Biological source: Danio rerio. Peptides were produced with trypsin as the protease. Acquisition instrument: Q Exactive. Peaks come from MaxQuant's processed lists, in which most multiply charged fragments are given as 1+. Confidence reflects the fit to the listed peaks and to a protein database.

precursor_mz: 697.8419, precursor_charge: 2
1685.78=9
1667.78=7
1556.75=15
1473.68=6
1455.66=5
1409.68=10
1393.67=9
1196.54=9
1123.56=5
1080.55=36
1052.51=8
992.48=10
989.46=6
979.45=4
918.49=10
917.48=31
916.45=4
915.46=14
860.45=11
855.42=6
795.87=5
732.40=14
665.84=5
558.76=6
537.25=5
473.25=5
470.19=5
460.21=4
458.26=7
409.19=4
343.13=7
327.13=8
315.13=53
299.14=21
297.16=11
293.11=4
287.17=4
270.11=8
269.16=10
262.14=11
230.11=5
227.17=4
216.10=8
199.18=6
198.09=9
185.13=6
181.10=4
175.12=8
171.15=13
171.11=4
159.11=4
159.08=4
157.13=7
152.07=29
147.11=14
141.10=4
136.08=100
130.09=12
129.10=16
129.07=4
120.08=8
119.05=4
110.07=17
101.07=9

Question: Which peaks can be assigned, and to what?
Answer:
m/z 147.11: y1
m/z 262.14: y2
m/z 458.26: y4
m/z 855.42: y7
m/z 992.48: y8
m/z 1196.54: y10
m/z 129.10: y1-H2O
m/z 130.09: y1-NH3
m/z 460.21: b8-H2O^2+
m/z 171.15: a2
m/z 665.84: p-CH4SO^2+
m/z 110.07: immonium H
m/z 120.08: immonium F
m/z 136.08: immonium Y

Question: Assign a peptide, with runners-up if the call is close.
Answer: VVGM(+15.99)HYFSPVDK, confident

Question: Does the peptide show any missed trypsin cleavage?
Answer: There are none.